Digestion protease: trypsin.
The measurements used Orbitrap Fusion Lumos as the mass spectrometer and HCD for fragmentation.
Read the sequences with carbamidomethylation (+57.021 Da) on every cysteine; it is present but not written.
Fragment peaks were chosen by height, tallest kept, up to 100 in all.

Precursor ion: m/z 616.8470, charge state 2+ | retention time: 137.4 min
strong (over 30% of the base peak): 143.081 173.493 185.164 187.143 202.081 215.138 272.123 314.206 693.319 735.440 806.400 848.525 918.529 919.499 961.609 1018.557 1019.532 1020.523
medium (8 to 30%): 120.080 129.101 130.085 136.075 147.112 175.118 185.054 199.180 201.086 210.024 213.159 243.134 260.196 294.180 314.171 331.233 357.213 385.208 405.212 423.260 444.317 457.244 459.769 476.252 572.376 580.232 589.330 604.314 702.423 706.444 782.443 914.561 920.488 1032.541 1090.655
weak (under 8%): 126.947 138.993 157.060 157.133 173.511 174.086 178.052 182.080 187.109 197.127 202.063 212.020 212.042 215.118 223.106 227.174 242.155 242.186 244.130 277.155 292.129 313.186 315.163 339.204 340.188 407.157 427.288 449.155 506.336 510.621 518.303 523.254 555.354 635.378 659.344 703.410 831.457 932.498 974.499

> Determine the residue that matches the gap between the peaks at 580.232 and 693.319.
Measured gap 113.087 versus residue mass 113.084: a match to leucine or isoleucine (L/I).

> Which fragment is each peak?
y1 at 175.118 | y4 at 580.232 | y5 at 693.319 | y6 at 806.400 | y8 at 1018.557 | b2 at 215.138 | b3 at 314.206 | b4 at 427.288 | y3-NH3 at 449.155 | b2-H2O at 197.127 | a2 at 187.143

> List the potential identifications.
* TLVIILNCMR [99%]
Probable co-eluting peptide: AAEILYQLALK, charge 2, m/z 616.87; its peaks: b2 at 143.081 | y1 at 147.112 | y2 at 260.196 | b3 at 272.123 | y3 at 331.233 | b4 at 385.208 | y4 at 444.317 | y5 at 572.376 | y6 at 735.440 | y7 at 848.525 | y8 at 961.609 | y9 at 1090.655